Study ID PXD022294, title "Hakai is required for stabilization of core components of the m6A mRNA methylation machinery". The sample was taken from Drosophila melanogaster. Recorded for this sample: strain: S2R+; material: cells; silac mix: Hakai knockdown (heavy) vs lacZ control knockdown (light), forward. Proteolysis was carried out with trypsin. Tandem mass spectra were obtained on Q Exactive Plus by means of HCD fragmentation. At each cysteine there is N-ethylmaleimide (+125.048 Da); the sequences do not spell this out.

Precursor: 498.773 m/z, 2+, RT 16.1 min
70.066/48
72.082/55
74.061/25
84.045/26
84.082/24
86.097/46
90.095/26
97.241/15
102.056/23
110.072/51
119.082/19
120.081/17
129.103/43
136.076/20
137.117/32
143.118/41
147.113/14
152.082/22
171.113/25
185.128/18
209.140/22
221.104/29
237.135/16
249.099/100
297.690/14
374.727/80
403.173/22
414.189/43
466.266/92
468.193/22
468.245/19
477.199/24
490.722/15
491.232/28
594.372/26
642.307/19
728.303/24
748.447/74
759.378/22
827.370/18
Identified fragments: {"imm(P)": 70.066, "a_1": 84.045, "imm(K-NH3)": 84.082, "imm(H)": 110.072, "y_1-H2O": 129.103, "y_1": 147.113, "a_2": 221.104, "b_2": 249.099, "y_5++": 297.690, "y_7++": 374.727, "b_4": 403.173, "y_5": 594.372, "y_7": 748.447}
Sequences that fit:
- [-17.0265]-QHPGPPRPK | 0.90
Modifications: cyclisation to pyroglutamate on the N-terminus; Theoretical neutral mass: 995.5301 Da; Explained intensity: 42%; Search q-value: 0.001; Stretches of unproven order: Q1-H2, P3-G4, P5-P8